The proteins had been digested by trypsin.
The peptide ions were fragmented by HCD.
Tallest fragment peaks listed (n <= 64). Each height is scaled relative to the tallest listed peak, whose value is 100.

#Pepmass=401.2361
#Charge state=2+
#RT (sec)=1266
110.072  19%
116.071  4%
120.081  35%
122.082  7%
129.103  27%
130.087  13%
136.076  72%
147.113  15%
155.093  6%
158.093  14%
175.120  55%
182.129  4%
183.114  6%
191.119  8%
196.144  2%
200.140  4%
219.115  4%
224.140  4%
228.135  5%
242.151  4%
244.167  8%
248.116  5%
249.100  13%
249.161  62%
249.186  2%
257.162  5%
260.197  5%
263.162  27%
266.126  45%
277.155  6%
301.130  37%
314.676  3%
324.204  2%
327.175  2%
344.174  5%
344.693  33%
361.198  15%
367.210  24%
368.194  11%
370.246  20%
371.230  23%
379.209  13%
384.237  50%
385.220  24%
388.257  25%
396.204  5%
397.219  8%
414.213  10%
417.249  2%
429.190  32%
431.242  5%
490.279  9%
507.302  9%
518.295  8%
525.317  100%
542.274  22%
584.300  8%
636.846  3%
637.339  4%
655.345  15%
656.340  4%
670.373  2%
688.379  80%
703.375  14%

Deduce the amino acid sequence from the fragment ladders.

The neutral mass is 800.458 Da for the 2+ precursor at m/z 401.2361.

y series, reading in from the C-terminus, initial value water plus a proton (19.018):
y1 147.113: +128.095 = K
y2 260.197: +113.084 = L/I
y3 388.257: +128.060 = Q
y4 525.317: +137.060 = H
y5 688.379: +163.062 = Y
Intact peptide (MH+) less the final y ion: 113.09 = L/I

b-ion ladder, read starting at the N-terminus, from a single proton (1.007):
b2 277.155: +276.148 = a gap that may be L/I + Y (this step gives no order)
b3 414.213: +137.058 = H
b4 542.274: +128.061 = Q
Delta mass, final b ion to full peptide (MH+ minus water): 241.18 = a gap that may be K + L/I (this step gives no order)

It matches IYHQLK, which is 800.454 Da by calculation. Telling L from I takes more than these masses.

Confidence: 98%
Fragment assignments: 147.113 -> y1; 260.197 -> y2; 388.257 -> y3; 525.317 -> y4; 263.162 -> y4++; 688.379 -> y5; 344.693 -> y5++; 277.155 -> b2; 414.213 -> b3; 542.274 -> b4; 129.103 -> y1-H2O; 130.087 -> y1-NH3; 370.246 -> y3-H2O; 371.230 -> y3-NH3; 507.302 -> y4-H2O; 396.204 -> b3-H2O; 249.161 -> a2; 242.151 -> internal QL; 266.126 -> internal HQ; 301.130 -> internal YH; 379.209 -> internal HQL; 429.190 -> internal YHQ; 110.072 -> Imm-H; 136.076 -> Imm-Y